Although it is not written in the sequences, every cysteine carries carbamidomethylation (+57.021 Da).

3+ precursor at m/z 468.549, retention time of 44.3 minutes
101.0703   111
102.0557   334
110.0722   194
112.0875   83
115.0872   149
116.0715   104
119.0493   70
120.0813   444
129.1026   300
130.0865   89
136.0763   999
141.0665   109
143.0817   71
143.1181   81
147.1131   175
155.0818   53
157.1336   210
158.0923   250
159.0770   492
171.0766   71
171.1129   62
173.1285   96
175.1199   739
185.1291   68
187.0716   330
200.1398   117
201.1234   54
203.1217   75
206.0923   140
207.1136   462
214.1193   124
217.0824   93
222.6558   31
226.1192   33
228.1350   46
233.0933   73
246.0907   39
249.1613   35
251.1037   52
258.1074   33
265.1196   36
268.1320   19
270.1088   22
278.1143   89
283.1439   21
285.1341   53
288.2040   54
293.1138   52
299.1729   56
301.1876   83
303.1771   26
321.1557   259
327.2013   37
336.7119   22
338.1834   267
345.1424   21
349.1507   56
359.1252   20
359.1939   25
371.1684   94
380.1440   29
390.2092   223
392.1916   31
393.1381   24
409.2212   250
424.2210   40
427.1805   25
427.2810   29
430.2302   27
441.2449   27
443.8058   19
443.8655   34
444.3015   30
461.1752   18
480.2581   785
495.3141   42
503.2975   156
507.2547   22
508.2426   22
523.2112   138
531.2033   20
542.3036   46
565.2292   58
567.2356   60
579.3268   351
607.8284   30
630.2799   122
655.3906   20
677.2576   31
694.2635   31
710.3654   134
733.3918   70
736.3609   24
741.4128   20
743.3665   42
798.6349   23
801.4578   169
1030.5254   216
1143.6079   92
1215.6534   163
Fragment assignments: 175.1199 y1 +R | 338.1834 y2 +Y | 409.2212 y3 +A | 480.2581 y4 +A | 579.3268 y5 +V | 710.3654 y6 +M | 217.0824 b2 +TD | 380.1440 b3 +Y | 565.2292 b5 +NA | 694.2635 b6 +E | 158.0923 y1-NH3 | 321.1557 y2-NH3 | 392.1916 y3-NH3 | 349.1507 internal YNA | 102.0557 immonium E | 112.0875 immonium R-NH3 | 136.0763 immonium Y
Possible sequences:
1) TDYNAEMVAAYR | 0.99
Formula: C60H90N16O21S
Theoretical neutral mass: 1402.6187 Da
Bond coverage: 9 of 11
Protein: M3 family oligoendopeptidase (HMPREF9195_00011, A0AA87THH3)
Position in protein: 232-243
Observed mass: 1402.625 Da
Stretches of unproven order: T1-D2, N4-A5
Likely interfering peptide: DAAINDEIDRLR (3+, m/z 467.58): 187.0716 b2 | 258.1074 b3 | 288.2040 y2 | 801.4578 y6 | 1030.5254 y8 | 1143.6079 y9

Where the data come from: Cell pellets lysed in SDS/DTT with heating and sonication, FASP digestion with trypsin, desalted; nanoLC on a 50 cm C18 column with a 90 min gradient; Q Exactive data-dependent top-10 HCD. Sample details: material: cell pellet. Proteins were subjected to digestion with trypsin. The data come from Q Exactive.